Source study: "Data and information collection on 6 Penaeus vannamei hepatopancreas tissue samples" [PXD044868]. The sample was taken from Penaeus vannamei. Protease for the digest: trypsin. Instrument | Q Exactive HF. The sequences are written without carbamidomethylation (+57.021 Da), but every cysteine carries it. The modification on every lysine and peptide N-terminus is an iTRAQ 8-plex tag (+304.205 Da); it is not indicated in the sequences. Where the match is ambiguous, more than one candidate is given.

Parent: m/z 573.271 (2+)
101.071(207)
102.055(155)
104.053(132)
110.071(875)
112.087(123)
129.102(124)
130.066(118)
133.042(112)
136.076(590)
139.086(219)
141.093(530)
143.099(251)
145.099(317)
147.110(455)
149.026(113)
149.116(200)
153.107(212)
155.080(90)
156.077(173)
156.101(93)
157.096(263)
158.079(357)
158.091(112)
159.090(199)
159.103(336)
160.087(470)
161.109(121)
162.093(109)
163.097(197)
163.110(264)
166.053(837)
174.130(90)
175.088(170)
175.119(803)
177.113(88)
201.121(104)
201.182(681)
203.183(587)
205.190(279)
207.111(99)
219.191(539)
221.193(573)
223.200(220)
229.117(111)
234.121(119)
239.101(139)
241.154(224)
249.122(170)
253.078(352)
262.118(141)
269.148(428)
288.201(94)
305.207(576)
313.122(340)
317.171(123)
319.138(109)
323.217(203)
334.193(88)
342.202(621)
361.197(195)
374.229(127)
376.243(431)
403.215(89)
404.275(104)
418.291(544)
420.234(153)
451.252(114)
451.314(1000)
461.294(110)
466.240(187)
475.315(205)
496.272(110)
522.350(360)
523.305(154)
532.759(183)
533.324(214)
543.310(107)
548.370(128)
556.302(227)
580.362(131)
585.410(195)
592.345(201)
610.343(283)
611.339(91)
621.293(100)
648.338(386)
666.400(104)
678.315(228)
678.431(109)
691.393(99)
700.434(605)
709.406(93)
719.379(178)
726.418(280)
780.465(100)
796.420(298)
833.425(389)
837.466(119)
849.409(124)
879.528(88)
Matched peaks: 166.053 = y1+; 313.122 = y2+; 418.291 = b1+; 533.324 = b2+; 648.338 = b3+; 719.379 = b4+; 833.425 = b5+; 102.055 = y1-CH4SO+; 249.122 = y2-CH4SO+; 691.393 = a4+; 104.053 = imm M
Candidate sequences:
1) LDDANFM[Oxidation] (medium)
Precursor neutral mass: 1144.527 Da